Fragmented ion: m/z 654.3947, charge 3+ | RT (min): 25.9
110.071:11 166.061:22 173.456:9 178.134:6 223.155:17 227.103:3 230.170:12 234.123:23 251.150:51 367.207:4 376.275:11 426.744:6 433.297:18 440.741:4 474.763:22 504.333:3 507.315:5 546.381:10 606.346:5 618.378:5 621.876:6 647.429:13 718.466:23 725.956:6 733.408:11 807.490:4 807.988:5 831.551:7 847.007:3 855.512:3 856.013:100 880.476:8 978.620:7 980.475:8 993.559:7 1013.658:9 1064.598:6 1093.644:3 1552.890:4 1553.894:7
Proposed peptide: LHPYK(tmt)DFIATLGK(tmt) [99%]
Chemical formula: C88[13C]8H151N19[15N]2O22
Calculated monoisotopic mass: 1960.1552 Da
Precursor error: +3.6 ppm
Backbone bonds with an ion: 11 of 12
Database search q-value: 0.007
Organism: Homo sapiens
Precursor neutral mass: 1960.162 Da
Ions assigned:
110.071 11 immonium H
166.061 22 ?
173.456 9 ?
178.134 6 ?
223.155 17 a_2
227.103 3 ?
230.170 12 tag ion
234.123 23 ?
251.150 51 b_2
367.207 4 ?
376.275 11 y_1
426.744 6 ?
433.297 18 y_2
440.741 4 ?
474.763 22 ?
504.333 3 ?
507.315 5 ?
546.381 10 y_3
606.346 5 ?
618.378 5 int. PYK(tmt)
621.876 6 ?
647.429 13 y_4
718.466 23 y_5
725.956 6 y_9^2+
733.408 11 int. PYK(tmt)D
807.490 4 y_10^2+
807.988 5 y_10^2+ 13C
831.551 7 y_6
847.007 3 y_11-H2O^2+
855.512 3 ?
856.013 100 y_11^2+
880.476 8 int. PYK(tmt)DF
978.620 7 y_7
980.475 8 ?
993.559 7 int. PYK(tmt)DFI
1013.658 9 ?
1064.598 6 ?
1093.644 3 y_8
1552.890 4 ?
1553.894 7 ?

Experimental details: This one is from Homo sapiens. Conditions of this sample: material: sperm from semen; clinical group: normal. enzyme=trypsin. Peptides were fragmented with HCD and the spectra were recorded on Orbitrap Fusion.